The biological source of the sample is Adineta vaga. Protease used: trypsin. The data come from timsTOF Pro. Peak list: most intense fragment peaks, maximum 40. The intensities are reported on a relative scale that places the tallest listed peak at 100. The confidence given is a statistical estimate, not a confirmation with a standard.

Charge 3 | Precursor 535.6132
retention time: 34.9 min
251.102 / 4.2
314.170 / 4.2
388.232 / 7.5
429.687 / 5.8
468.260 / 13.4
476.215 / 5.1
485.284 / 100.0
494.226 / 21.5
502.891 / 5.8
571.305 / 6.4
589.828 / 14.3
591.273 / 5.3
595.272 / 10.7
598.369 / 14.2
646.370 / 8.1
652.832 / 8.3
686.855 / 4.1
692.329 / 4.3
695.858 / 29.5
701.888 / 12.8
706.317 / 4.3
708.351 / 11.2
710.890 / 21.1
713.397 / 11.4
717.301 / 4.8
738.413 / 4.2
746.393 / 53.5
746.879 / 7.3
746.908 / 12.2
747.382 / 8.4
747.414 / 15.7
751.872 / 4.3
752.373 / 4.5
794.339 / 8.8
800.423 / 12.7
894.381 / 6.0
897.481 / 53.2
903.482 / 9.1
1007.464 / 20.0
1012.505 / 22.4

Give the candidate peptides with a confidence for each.
LTSYKDPSDIPNVR, probability 0.99

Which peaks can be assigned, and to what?
388.232 (y3), 485.284 (y4), 598.369 (y5), 713.397 (y6), 800.423 (y7), 897.481 (y8), 1012.505 (y9), 695.858 (y12(2+)), 708.351 (b6), 1007.464 (b9), 468.260 (y4-NH3), 686.855 (y12-H2O(2+)), 251.102 (SY internal), 494.226 (SYKD internal)